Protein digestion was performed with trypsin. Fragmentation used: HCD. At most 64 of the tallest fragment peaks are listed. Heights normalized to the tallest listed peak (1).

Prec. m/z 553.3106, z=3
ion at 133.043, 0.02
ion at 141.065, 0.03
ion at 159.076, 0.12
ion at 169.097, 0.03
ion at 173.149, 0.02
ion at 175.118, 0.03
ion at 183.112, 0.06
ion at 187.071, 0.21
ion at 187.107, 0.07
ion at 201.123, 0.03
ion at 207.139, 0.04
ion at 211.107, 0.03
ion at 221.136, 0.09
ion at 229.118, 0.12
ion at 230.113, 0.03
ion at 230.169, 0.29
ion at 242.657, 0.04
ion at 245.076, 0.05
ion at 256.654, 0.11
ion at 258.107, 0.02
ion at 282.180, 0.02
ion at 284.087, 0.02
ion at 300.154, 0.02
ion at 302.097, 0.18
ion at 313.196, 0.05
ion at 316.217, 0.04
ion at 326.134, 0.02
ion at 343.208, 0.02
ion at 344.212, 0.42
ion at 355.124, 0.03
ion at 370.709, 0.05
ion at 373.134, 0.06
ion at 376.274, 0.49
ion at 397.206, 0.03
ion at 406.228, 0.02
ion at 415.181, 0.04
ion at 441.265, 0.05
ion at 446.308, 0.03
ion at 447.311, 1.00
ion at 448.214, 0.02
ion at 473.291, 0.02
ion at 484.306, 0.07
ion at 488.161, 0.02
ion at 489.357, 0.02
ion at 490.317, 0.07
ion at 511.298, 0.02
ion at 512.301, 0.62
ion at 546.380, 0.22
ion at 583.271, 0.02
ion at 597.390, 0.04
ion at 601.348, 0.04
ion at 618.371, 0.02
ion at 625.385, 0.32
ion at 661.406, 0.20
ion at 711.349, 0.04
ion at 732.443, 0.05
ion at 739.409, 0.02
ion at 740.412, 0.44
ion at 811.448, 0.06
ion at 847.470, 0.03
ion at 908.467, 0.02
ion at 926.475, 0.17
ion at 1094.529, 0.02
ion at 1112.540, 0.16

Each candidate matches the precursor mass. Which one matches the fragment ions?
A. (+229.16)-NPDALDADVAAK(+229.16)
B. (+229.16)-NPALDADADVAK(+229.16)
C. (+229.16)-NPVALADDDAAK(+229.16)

Option B. b and y ion matches: 7 for A, 14 for B and 4 for C.

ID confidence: very high
Matched peaks:
y(1): 376.274
y(2): 447.311
y(3): 546.380
y(4): 661.406
y(5): 732.443
y(6): 847.470
b(1): 344.212
b(2): 441.265
b(3): 512.301
b(4): 625.385
b(5): 740.412
b(6): 811.448
b(7): 926.475
b(9): 1112.540
b(7)-H2O: 908.467
b(9)-H2O: 1094.529
a(1): 316.217
a(3): 484.306
a(4): 597.390
int(DA-CO): 159.076
int(PA): 169.097
int(DA): 187.071
int(LD-CO): 201.123
int(LD): 229.118
int(ADA): 258.107
int(PAL): 282.180
int(ALD): 300.154
int(DAD): 302.097
int(DADA): 373.134
int(PALD): 397.206
int(LDAD): 415.181
int(PALDAD): 583.271
whole tag: 230.169